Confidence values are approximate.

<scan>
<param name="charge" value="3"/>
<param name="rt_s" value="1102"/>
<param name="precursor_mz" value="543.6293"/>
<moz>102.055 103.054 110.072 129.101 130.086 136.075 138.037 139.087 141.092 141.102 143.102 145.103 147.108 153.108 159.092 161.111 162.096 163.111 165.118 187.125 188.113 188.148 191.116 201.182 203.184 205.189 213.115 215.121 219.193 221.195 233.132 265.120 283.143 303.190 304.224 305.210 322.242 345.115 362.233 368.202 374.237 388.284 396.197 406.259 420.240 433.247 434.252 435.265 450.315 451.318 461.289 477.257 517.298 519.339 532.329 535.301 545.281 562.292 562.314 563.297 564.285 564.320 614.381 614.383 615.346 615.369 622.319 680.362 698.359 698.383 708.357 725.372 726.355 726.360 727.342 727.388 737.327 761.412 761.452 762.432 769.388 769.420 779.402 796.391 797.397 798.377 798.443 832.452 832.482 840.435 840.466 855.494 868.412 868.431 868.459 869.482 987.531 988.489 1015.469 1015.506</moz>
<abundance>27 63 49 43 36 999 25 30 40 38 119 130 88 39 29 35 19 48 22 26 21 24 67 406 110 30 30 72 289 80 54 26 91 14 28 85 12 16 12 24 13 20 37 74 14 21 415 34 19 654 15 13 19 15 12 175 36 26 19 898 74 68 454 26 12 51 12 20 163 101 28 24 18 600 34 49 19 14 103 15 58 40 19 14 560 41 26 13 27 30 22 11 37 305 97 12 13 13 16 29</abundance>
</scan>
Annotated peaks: y(1) (451.318); y(2) (614.381); y(3) (761.452); y(4) (832.482); b(1) (434.252); b(2) (563.297); b(3) (726.360); b(4) (797.397); b(5) (868.431); b(6) (1015.506); b(2)-H2O (545.281); b(3)-H2O (708.357); a(1) (406.259); a(2) (535.301); a(3) (698.359); a(5) (840.435); immonium E (102.055); immonium Y (136.075); cleaved tag (305.210)
Interpretation: (itraq8)-EEYAAFYK(itraq8)
Confidence: 99%
Mods: an iTRAQ 8-plex tag on the N-terminus and an iTRAQ 8-plex tag on K8
Explained intensity: 62%
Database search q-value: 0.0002
Measured neutral mass: 1627.866 Da

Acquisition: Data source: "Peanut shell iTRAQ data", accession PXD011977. The sample originates from Arachis hypogaea. Sample details: run type: fraction series; material: shell; extract: high-pH reversed-phase peptide fraction; itraq channels: mixed treatment conditions. The peptides result from digestion with trypsin. Which instrument? TripleTOF 5600.